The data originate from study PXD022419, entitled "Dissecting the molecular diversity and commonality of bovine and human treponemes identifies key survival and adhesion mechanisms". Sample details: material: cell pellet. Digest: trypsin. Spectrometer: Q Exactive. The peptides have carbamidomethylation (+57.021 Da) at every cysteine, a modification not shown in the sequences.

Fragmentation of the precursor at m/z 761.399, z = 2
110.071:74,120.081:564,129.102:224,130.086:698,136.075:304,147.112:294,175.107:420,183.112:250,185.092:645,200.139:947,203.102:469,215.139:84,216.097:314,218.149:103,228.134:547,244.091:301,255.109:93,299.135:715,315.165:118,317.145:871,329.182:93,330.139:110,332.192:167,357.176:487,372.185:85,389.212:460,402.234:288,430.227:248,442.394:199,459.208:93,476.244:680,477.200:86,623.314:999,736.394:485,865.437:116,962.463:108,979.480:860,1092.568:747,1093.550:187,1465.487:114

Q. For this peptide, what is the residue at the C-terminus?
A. The residue is lysine (K).

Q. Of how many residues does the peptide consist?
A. Length: 14 residues.

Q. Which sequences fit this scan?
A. {"TTNILNEIFSGNAK": "confident"}

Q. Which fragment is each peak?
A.
120.081 → immonium F
129.102 → y1-H2O
130.086 → y1-NH3
147.112 → y1
175.107 → a2
185.092 → b2-H2O
200.139 → y2-H2O
203.102 → b2
216.097 → int. TN
218.149 → y2
228.134 → int. NI
244.091 → int. NE
299.135 → b3-H2O
315.165 → y3-NH3
317.145 → b3
329.182 → int. TNI
330.139 → int. SGNA
332.192 → y3
357.176 → int. LNE
372.185 → y4-NH3
389.212 → y4
402.234 → a4
430.227 → b4
476.244 → y5
623.314 → y6
736.394 → y7
865.437 → y8
979.480 → y9
1092.568 → y10

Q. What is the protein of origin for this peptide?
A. Guanylate cyclase domain-containing protein (HMPREF9195_00536, A0AA87NSV4, Treponema medium), residues 464 to 477.

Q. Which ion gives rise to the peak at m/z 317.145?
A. That peak, m/z 317.145, is b3: the first 3 residues (TTN), charge 1+.

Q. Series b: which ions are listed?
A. b2, b3 and b4.

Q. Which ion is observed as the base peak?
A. The ion observed at m/z 623.314 is y6. It represents the last 6 residues (FSGNAK), charge 1+.